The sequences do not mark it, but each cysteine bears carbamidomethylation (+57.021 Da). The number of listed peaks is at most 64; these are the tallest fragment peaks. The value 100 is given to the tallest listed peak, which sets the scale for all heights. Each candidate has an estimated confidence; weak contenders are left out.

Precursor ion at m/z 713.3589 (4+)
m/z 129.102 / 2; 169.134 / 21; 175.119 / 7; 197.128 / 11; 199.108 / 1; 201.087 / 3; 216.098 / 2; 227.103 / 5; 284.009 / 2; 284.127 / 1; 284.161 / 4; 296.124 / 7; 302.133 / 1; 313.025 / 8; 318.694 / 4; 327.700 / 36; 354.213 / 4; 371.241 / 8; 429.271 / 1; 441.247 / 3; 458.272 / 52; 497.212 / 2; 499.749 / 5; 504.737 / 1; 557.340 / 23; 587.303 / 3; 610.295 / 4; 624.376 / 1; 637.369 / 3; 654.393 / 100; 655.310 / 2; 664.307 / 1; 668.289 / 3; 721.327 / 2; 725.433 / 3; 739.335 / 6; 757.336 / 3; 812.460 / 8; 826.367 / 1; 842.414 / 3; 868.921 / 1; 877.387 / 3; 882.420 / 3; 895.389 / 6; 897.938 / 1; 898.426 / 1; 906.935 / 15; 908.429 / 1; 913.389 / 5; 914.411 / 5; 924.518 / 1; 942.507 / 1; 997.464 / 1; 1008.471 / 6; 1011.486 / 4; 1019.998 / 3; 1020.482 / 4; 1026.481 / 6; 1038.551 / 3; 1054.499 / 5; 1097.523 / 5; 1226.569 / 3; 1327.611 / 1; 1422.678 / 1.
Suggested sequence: SQSGHLESSIAETLKDEPESAPVSPVR
Match confidence: 99%
Modifications: none; Calculated mass: 2849.4043 Da; Error: +0.8 ppm; Matched intensity: 84%; Backbone bonds with an ion: 18 of 26; Protein: Uncharacterized protein C3orf20 (C3orf20, Q8ND61); Residues: 607-633; Measured neutral mass: 2849.406 Da; Residues the ladder does not order: S1-Q2, S3-H5, S9-I10, L14-D16, P18-E19, P25-V26
Fragment matches:
ion	m/z
y1	175.12
y3	371.24
y4	458.27
y5	557.34
y6	654.39
y6^2	327.70
y7	725.43
y8	812.46
y10	1038.55
b2	216.10
b5	497.21
b6	610.30
b7	739.34
b8	826.37
b10	1026.48
b11	1097.52
b12	1226.57
b13	1327.61
b13^2	664.31
b16^2	842.41
b17^2	906.94
y3-NH3	354.21
y4-NH3	441.25
y6-NH3	637.37
y6-H2O^2	318.69
b7-H2O	721.33
b9-H2O	895.39
b10-H2O	1008.47
b10-H2O^2	504.74
b13-H2O^2	655.31
b14-H2O	1422.68
b17-H2O^2	897.94
b17-NH3^2	898.43
b20-H2O^2	1054.50
internal PV-CO	169.13
internal PV	197.13
internal EP-CO	199.11
internal AE	201.09
internal EP	227.10
internal AET-H2O	284.13
internal PVS	284.16
internal AET	302.13

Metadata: The origin of the sample is Homo sapiens. Digest: trypsin. The technique used to fragment the peptides was HCD.